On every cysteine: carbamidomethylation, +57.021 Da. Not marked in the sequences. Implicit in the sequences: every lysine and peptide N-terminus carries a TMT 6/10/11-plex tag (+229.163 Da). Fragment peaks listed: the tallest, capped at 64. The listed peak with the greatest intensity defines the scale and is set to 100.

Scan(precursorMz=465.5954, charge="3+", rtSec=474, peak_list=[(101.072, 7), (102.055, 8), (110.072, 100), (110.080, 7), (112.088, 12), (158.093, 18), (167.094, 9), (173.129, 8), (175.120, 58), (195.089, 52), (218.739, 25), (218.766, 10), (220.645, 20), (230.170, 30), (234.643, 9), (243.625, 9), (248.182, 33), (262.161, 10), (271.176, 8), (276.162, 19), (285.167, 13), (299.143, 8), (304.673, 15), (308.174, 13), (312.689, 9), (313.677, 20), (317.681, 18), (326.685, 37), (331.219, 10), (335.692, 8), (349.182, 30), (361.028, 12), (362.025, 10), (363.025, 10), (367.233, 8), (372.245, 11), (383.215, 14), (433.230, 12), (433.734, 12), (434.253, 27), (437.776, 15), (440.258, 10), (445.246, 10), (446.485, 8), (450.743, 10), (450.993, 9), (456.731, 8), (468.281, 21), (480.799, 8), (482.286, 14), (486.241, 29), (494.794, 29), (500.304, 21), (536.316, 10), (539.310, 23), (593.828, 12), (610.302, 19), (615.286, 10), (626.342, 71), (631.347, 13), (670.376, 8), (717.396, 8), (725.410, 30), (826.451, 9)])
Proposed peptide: THTTVSGVAHR
Reliability: almost certain
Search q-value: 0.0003
Explained peaks: 110.072 (H immonium), 626.342 (y6), 175.120 (y1), 326.685 (b4-H2O(2+)), 230.170 (tag ion), 725.410 (y7), 539.310 (y5), 468.281 (b2), 313.677 (y6(2+)), 276.162 (b3-H2O(2+)), 158.093 (y1-NH3), 304.673 (y6-H2O(2+)), 482.286 (y4), 383.215 (y3), 285.167 (b3(2+)), 308.174 (internal VAH), 112.088 (R-NH3 immonium), 331.219 (b1), 826.451 (y8), 234.643 (b2(2+)), 335.692 (b4(2+)), 670.376 (b4)

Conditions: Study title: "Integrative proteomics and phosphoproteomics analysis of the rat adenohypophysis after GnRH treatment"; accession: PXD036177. The material is from Rattus norvegicus. Conditions of this sample: material: adenohypophysis; multiplexed conditions: negative control and GnRH (gonadorelin) treated. Protein cleavage by trypsin. Instrument used: Q Exactive HF. Fragmentation used: HCD.